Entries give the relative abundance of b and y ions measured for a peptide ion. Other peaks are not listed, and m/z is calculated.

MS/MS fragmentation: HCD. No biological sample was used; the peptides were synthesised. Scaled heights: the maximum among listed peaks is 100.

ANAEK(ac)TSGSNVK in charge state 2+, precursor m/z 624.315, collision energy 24
147.113   29 <y1>
186.087   48 <b2>
246.181   11 <y2>
257.124   31 <b3>
360.224   13 <y3>
386.167   23 <b4>
431.735   11 <y8(2+)>
447.256   9 <y4>
496.256   14 <y9(2+)>
504.278   23 <y5>
531.775   74 <y10(2+)>
556.273   27 <b5>
588.796   16 <y11(2+)>
591.310   54 <y6>
657.320   13 <b6>
692.357   100 <y7>
744.352   4 <b7>
801.374   4 <b8>
862.463   64 <y8>
888.406   2 <b9>
991.505   41 <y9>
1002.449   4 <b10>
1062.543   38 <y10>
1101.517   22 <b11>

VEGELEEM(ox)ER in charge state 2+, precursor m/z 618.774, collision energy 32
175.119   17 <y1>
229.118   76 <b2>
286.140   27 <b3>
304.162   5 <y2>
411.687   5 <y6(2+)>
415.182   14 <b4>
451.197   11 <y3>
580.240   37 <y4>
709.282   53 <y5>
822.366   45 <y6>
951.409   9 <y7>
1008.430   100 <y8>
1137.473   20 <y9>

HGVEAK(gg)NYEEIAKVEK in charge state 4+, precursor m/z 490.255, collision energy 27
147.113   12 <y1>
195.088   8 <b2>
276.155   6 <y2>
287.682   4 <y5(2+)>
294.156   12 <b3>
344.224   7 <y6(2+)>
368.690   20 <b6(2+)>
370.201   3 <y9(3+)>
375.224   8 <y3>
408.745   7 <y7(2+)>
423.199   32 <b4>
425.712   8 <b7(2+)>
473.266   15 <y8(2+)>
488.928   8 <y11(3+)>
494.236   31 <b5>
503.319   12 <y4>
507.244   3 <b8(2+)>
512.607   9 <y12(3+)>
554.798   50 <y9(2+)>
571.765   4 <b9(2+)>
604.636   3 <b15(3+)>
611.819   100 <y10(2+)>
636.286   10 <b10(2+)>
687.440   15 <y6>
732.888   6 <y11(2+)>
736.374   6 <b6>
768.407   3 <y12(2+)>
816.483   17 <y7>
945.525   18 <y8>

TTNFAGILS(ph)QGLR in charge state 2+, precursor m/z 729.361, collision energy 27
175.119   23 <y1>
203.103   19 <b2>
317.146   31 <b3>
345.224   17 <y3>
464.214   28 <b4>
473.283   13 <y4>
535.251   18 <b5>
640.281   33 <y5>
705.357   10 <b7>
753.365   34 <y6>
866.450   9 <y7>
923.471   90 <y8>
994.508   100 <y9>
1141.577   24 <y10>
1255.620   17 <y11>

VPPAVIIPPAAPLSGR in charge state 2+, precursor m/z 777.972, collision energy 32
197.128   13 <b2>
294.181   2 <b3>
365.218   29 <b4>
433.248   4 <y9(2+)>
464.287   12 <b5>
529.309   2 <y5>
577.371   17 <b6>
600.346   1 <y6>
690.455   14 <b7>
728.438   30 <y15(2+)>
768.436   5 <y8>
865.489   100 <y9>
978.573   21 <y10>
1091.657   19 <y11>
1190.726   6 <y12>
1261.763   3 <y13>
1358.815   26 <y14>

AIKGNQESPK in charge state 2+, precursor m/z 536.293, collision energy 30
147.113   3 <y1>
185.128   8 <b2>
244.166   16 <y2>
331.198   8 <y3>
370.245   2 <b4>
444.233   100 <y8(2+)>
460.240   1 <y4>
500.775   13 <y9(2+)>
588.299   2 <y5>
702.342   4 <y6>
759.363   56 <y7>
828.421   4 <b8>
887.458   38 <y8>

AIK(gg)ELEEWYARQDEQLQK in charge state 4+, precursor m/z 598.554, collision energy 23
147.113   3 <y1>
185.128   17 <b2>
275.171   2 <y2>
335.200   4 <b5(2+)>
388.255   2 <y3>
399.721   9 <b6(2+)>
426.886   8 <y10(3+)>
427.266   4 <b3>
464.243   9 <b7(2+)>
488.913   13 <y11(3+)>
516.314   2 <y4>
522.775   6 <y8(2+)>
531.927   5 <y12(3+)>
556.309   6 <b4>
557.282   5 <b8(2+)>
558.294   44 <y9(2+)>
574.941   4 <y13(3+)>
638.814   1 <b9(2+)>
639.826   100 <y10(2+)>
645.357   2 <y5>
669.393   13 <b5>
732.865   86 <y11(2+)>
736.362   96 <y16(3+)>
760.384   7 <y6>
774.057   5 <y17(3+)>
797.386   63 <y12(2+)>
816.412   2 <b12(2+)>
861.908   16 <y13(2+)>
918.450   3 <y14(2+)>
927.478   19 <b7>
982.971   2 <y15(2+)>
1113.557   4 <b8>

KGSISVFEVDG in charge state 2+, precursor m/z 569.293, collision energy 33
186.124   2 <b2>
191.066   91 <y2>
273.156   3 <b3>
290.135   14 <y3>
360.208   5 <b7(2+)>
386.240   13 <b4>
419.177   2 <y4>
424.729   5 <b8(2+)>
473.272   7 <b5>
572.340   58 <b6>
719.409   40 <b7>
848.451   100 <b8>
947.520   27 <b9>

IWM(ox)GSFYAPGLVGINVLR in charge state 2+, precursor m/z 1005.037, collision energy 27
175.119   3 <y1>
288.203   2 <y2>
300.171   8 <b2>
387.271   2 <y3>
447.206   6 <b3>
501.314   6 <y4>
504.228   2 <b4>
591.260   4 <b5>
614.398   1 <y5>
671.420   14 <y6>
738.328   4 <b6>
770.488   7 <y7>
855.456   3 <y16(2+)>
883.572   2 <y8>
901.391   5 <b7>
940.594   3 <y9>
948.495   2 <y17(2+)>
972.428   11 <b8>
1037.647   100 <y10>
1108.684   37 <y11>
1271.747   26 <y12>
1338.655   1 <b12>
1418.815   13 <y13>
1505.848   4 <y14>
1562.869   13 <y15>
1709.904   3 <y16>

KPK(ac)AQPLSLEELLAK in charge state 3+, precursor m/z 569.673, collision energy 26
147.113   2 <y1>
218.150   6 <y2>
226.155   2 <b2>
298.182   27 <b5(2+)>
331.234   5 <y3>
346.708   35 <b6(2+)>
396.261   3 <b3>
403.250   6 <b7(2+)>
408.247   4 <y7(2+)>
444.318   4 <y4>
446.766   13 <b8(2+)>
451.763   3 <y8(2+)>
467.298   4 <b4>
556.832   20 <y10(2+)>
567.830   2 <b10(2+)>
573.361   12 <y5>
595.356   93 <b5>
632.351   3 <b11(2+)>
702.403   30 <y6>
805.493   11 <b7>
815.487   22 <y7>
892.525   9 <b8>
902.519   100 <y8>
1015.603   5 <y9>
1112.656   7 <y10>